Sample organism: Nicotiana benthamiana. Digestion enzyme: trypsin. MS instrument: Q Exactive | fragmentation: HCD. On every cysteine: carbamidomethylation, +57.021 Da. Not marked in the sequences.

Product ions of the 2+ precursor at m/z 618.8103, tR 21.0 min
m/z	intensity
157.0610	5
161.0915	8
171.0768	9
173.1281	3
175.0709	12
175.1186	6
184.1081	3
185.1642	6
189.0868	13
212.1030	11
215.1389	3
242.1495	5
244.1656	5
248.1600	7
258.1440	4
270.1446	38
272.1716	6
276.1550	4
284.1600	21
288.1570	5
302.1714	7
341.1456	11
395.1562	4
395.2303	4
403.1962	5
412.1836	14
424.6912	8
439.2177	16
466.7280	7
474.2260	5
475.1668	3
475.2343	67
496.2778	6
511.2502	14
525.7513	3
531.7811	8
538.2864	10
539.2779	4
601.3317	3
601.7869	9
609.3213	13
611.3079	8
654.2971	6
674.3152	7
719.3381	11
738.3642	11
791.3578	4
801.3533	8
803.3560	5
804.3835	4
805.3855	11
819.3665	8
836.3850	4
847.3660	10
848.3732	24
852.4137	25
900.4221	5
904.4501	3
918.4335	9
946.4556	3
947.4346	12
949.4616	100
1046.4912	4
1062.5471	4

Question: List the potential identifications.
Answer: SSLPNEAVYEK (99%)

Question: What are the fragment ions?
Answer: 276.1550 -> y2 | 439.2177 -> y3 | 538.2864 -> y4 | 609.3213 -> y5 | 738.3642 -> y6 | 852.4137 -> y7 | 949.4616 -> y8 | 475.2343 -> y8^2+ | 1062.5471 -> y9 | 531.7811 -> y9^2+ | 175.0709 -> b2 | 288.1570 -> b3 | 258.1440 -> y2-H2O | 157.0610 -> b2-H2O | 270.1446 -> b3-H2O | 184.1081 -> internal-PN-CO | 212.1030 -> internal-PN | 341.1456 -> internal-PNE | 412.1836 -> internal-PNEA | 511.2502 -> internal-PNEAV | 674.3152 -> internal-PNEAVY

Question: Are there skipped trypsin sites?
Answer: No missed sites.

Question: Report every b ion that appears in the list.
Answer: b2 and b3.